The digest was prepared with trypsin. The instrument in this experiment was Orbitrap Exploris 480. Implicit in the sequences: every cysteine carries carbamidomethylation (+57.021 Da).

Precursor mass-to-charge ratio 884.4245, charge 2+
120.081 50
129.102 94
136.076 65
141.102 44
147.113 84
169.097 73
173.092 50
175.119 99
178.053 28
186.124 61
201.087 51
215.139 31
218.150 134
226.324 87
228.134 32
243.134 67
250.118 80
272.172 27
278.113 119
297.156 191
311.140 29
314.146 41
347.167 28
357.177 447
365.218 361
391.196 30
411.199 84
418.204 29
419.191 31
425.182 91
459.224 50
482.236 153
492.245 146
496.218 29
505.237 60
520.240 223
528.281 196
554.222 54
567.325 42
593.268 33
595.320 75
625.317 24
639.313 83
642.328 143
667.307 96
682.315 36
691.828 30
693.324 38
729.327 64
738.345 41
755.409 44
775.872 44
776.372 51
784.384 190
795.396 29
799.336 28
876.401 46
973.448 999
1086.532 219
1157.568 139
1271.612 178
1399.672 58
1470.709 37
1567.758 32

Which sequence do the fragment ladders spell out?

The precursor ion at m/z 884.4245 carries charge 2+, so its neutral mass is 1766.834 Da.

For the y series, read from the C-terminus and start from water plus a proton (19.018):
y1 175.119: +156.101 = R
y3 347.167: +172.048 = possibly D + G
y4 418.204: +71.037 = A
y5 505.237: +87.033 = S
y7 729.327: +224.090 = possibly H + S
y8 876.401: +147.074 = F
y9 973.448: +97.047 = P
y10 1086.532: +113.084 = L/I
y11 1157.568: +71.036 = A
y12 1271.612: +114.044 = N
y13 1399.672: +128.060 = Q
y14 1470.709: +71.037 = A
y15 1567.758: +97.049 = P
Beyond the last y ion, up to the whole peptide (MH+): 200.08 = possibly A + E

b ladder from the N-terminus, baseline proton = 1.007:
b2 201.087: +200.080 = possibly A + E
b ion 682.315: +481.228 = an unresolved gap
b ion 795.396: +113.081 = L/I

That gives {200.080}PAQNALPF{224.090}SA{172.048}R; these steps do not settle the rest. Read L as L or I.

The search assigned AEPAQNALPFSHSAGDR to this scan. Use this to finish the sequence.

AE weighs 200.080, for the gap of 200.080.
SH weighs 224.091, for the gap of 224.090.
GD weighs 172.048, for the gap of 172.048.
The whole peptide comes to 1766.834 Da, against 1766.834 measured.

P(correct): 99%
Peak assignments: 973.45 = y_9, 1086.53 = y_10, 297.16 = internal PAQ, 784.38 = y_15^2, 1271.61 = y_12, 482.24 = internal PAQNA, 1157.57 = y_11, 175.12 = y_1, 667.31 = b_13-17^2, 411.20 = internal PAQN, 595.32 = internal PAQNAL, 169.10 = internal PA, 729.33 = y_7, 505.24 = y_5, 1399.67 = y_13, 776.37 = y_15-17^2 iso1, 201.09 = b_2, 120.08 = imm F, 173.09 = a_2, 876.40 = y_8, 141.10 = internal PA-28, 775.87 = y_15-17^2, 314.15 = internal AQN, 1470.71 = y_14, 682.32 = b_7, 593.27 = b_6-18, 1567.76 = y_15, 691.83 = y_13-17^2, 418.20 = y_4, 795.40 = b_8, 347.17 = y_3